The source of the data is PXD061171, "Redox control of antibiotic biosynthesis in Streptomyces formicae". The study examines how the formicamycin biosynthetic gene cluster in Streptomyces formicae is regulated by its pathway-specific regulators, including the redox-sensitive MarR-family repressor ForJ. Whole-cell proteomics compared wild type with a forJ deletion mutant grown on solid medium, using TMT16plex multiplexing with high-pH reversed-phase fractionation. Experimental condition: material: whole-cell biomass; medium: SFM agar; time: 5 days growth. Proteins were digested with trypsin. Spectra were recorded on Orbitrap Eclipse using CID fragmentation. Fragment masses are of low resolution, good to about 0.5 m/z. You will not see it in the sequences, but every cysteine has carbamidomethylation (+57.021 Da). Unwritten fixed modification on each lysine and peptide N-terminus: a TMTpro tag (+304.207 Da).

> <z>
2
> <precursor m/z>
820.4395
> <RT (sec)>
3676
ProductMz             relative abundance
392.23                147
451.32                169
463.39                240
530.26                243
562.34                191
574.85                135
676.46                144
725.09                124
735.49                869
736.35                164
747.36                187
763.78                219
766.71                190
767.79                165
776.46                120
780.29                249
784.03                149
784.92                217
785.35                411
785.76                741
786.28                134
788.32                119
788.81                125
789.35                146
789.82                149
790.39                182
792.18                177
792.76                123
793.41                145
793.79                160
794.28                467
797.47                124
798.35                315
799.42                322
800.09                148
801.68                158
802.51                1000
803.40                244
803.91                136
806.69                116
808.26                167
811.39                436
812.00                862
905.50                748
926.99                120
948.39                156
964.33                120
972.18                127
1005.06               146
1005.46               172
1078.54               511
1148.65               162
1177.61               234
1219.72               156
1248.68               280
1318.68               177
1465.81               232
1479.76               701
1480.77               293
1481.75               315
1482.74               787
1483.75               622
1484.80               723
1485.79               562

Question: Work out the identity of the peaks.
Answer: y7 = 735.49, y10 = 1078.54, y11 = 1177.61, y12 = 1248.68, b1 = 392.23, b2 = 463.39, b3 = 562.34, b4 = 676.46, b5 = 790.39, b6 = 905.50, b9 = 1148.65, b10 = 1219.72, b11 = 1318.68, b12 = 1465.81, parent-H2O(2+) = 811.39, y7 13C = 736.35

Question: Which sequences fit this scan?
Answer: {"SAVNNDTAAAVFR": "99%"}

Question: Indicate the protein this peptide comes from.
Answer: Transcriptional regulator, TetR family (KY5_4515, A0A291QDJ6), residues 121 to 133.

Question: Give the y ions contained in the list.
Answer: y7, y10, y11 and y12.

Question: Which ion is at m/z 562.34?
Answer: m/z 562.34: b3, the first 3 residues (SAV), charge 1+.

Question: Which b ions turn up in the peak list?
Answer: b1, b2, b3, b4, b5, b6, b9, b10, b11 and b12.